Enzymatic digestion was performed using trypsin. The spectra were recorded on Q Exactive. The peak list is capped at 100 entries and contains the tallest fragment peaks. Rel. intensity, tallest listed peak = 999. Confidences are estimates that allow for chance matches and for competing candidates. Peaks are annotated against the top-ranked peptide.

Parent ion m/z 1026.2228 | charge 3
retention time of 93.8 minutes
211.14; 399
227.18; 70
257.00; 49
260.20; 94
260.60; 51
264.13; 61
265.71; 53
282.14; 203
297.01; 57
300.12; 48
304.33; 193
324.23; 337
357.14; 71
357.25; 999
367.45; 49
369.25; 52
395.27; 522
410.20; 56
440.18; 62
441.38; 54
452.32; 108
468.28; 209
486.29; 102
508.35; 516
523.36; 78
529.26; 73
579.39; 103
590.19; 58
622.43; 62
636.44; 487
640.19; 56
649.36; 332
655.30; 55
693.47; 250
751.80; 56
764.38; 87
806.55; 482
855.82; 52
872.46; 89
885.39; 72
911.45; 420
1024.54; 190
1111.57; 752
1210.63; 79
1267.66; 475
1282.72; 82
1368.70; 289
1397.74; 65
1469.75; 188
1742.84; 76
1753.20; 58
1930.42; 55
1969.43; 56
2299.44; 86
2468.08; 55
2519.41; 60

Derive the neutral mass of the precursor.
3075.647 Da, where the mass equals 3 times (m/z − 1.00728).

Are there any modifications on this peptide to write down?
No modifications to list.

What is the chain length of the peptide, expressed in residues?
Residues: 30.

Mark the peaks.
260.20: y_2 | 357.25: y_3 | 486.29: y_4 | 649.36: y_5 | 764.38: y_6 | 911.45: y_7 | 1024.54: y_8 | 1111.57: y_9 | 1210.63: y_10 | 1267.66: y_11 | 1368.70: y_12 | 1469.75: y_13 | 1742.84: y_16 | 622.43: b_6 | 693.47: b_7 | 806.55: b_8 | 468.28: y_4-H2O | 395.27: b_8-NH3++ | 211.14: PL internal | 227.18: LI internal | 324.23: PLI internal | 452.32: KPLI internal | 508.35: PLIAI internal | 529.26: PTTAGT internal

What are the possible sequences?
AVKPLIAIPTTAGTGSETTGVSIFDYEPLK
Confidence: high, 99%
Alternatives: none found

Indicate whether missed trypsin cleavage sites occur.
The peptide contains none.

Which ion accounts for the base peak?
The peak at m/z 357.25 comes from y_3, that is, the last 3 residues (PLK), charge 1+.